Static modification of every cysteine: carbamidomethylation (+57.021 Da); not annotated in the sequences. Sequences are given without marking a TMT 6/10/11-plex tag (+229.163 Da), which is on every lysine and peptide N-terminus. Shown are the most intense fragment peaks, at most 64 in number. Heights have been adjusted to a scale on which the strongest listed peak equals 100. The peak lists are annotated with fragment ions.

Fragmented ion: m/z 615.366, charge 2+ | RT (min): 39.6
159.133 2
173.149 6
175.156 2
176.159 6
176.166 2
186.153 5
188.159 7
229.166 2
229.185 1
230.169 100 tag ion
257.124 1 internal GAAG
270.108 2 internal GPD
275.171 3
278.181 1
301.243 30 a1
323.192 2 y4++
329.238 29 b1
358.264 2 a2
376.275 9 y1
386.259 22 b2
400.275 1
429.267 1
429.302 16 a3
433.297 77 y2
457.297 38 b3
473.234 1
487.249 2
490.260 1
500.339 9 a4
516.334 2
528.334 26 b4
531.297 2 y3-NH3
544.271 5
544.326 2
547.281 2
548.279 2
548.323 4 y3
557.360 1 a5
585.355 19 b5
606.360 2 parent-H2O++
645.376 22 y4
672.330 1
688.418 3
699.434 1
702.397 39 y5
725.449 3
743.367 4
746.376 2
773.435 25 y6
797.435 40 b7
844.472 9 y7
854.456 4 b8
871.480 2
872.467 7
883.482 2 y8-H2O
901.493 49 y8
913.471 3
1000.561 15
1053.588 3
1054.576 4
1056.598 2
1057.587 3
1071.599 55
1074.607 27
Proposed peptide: VGAAGPDGK
Certainty: high, 99%
PTMs: only the fixed ones | Elemental formula: C48[13C]8H94N12[15N]2O16 | Calculated monoisotopic mass: 1228.7181 Da | Intensity explained: 75% | Cleavages seen: 8 of 8 | Observed mass: 1228.717 Da | Order not fixed by the main ion series: none

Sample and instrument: Sampled organism(s): Drosophila melanogaster. Conditions of this sample: material: embryos; time: 18-24 h after egg laying; extract: anti-HA immunoprecipitation; mixed conditions: BRWD3-HA IP and Oregon-R control IP, 3 replicates each. The digestion used trypsin. Instrument and fragmentation method: Orbitrap Fusion, HCD.